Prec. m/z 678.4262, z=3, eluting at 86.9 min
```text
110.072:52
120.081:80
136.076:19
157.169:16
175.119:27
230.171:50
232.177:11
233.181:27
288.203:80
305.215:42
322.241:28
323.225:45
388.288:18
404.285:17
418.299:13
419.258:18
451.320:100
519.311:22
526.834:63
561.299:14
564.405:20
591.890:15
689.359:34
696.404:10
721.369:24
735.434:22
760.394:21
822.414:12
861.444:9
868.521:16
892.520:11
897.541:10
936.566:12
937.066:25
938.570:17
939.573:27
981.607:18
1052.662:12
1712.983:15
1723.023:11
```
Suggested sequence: [TMTpro]-SK[TMTpro]LDIW[Trp->Kynurenin]NIK[TMTpro]
Assignment confidence: 0.85
Mods: a TMTpro tag on the N-terminus, a TMTpro tag on K2, oxidation to kynurenine on W6 and a TMTpro tag on K9 | Chemical formula: C75[13C]21H160N16[15N]6O24 | Precursor error: +3.2 ppm | Backbone bonds with an ion: 4 of 8 | Neutral mass: 2032.257 Da | Residues whose order the peaks leave open: S1-D4, W6-N7
Explained peaks:
- y1, 451.320
- y2, 564.405
- y4, 868.521
- y5, 981.607
- b4, 1052.662
- b4^2, 526.834
- b7^2, 735.434
- whole tag, 305.215

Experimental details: The sample: organism: Homo sapiens; influenza A virus; strain: A549; material: cells; fraction: F14. Protein cleavage by trypsin. Fragment ions were generated by HCD.